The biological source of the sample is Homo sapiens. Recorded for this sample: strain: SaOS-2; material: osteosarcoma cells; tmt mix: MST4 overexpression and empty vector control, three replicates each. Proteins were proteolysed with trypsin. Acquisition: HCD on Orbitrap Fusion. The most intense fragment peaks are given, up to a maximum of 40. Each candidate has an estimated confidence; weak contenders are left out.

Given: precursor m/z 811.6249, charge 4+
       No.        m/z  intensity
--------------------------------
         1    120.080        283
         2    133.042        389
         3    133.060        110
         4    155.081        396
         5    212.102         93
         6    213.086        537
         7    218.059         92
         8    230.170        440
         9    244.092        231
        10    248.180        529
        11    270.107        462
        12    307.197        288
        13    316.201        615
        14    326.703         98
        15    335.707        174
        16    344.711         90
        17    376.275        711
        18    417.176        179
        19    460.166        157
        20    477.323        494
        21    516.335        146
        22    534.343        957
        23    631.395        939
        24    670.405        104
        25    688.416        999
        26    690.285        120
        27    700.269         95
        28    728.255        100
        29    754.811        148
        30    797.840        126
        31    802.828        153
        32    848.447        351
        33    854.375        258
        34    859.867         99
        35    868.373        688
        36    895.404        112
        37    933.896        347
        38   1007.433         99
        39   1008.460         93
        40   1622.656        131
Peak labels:
| m/z | ion |
|---|---|
| 376.28 | y1 +K(tmt) |
| 477.32 | y2 +T |
| 534.34 | y3 +G |
| 631.40 | y4 +P |
| 316.20 | y4++ |
| 688.42 | y5 +G |
| 344.71 | y5++ |
| 848.45 | y6 +C(cam) |
| 754.81 | b11++ |
| 1622.66 | b12 +N |
| 868.37 | b13++ +I |
| 933.90 | b14++ +M |
| 1007.43 | b15++ +F |
| 516.34 | y3-H2O |
| 307.20 | y4-H2O++ |
| 670.41 | y5-H2O |
| 335.71 | y5-H2O++ |
| 802.83 | b12-H2O++ |
| 859.87 | b13-NH3++ |
| 155.08 | internal GP |
| 212.10 | internal GPG |
| 213.09 | internal PD |
| 218.06 | internal C(cam)G |
| 270.11 | internal GPD |
| 417.18 | internal FGPD |
| 120.08 | Imm-F |
| 133.04 | Imm-C(cam) |
| 230.17 | whole tag |
Candidate peptides:
1. (tmt)-DQTDMHGDSEYNIMFGPDIC(cam)GPGTK(tmt) 90%
Mods: a TMT 6/10/11-plex tag on the N-terminus, carbamidomethylation on C20 and a TMT 6/10/11-plex tag on K25
Chemical formula: C132[13C]8H213N33[15N]2O47S3
Mass error: -0.6 ppm
Matched intensity: 84%
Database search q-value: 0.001
Protein match: Calreticulin (CALR, P27797)
Location: 118-142
Protein's organism: Homo sapiens
Precursor neutral mass: 3242.470 Da
Order not fixed by the main ion series: D1-Y11, G16-I19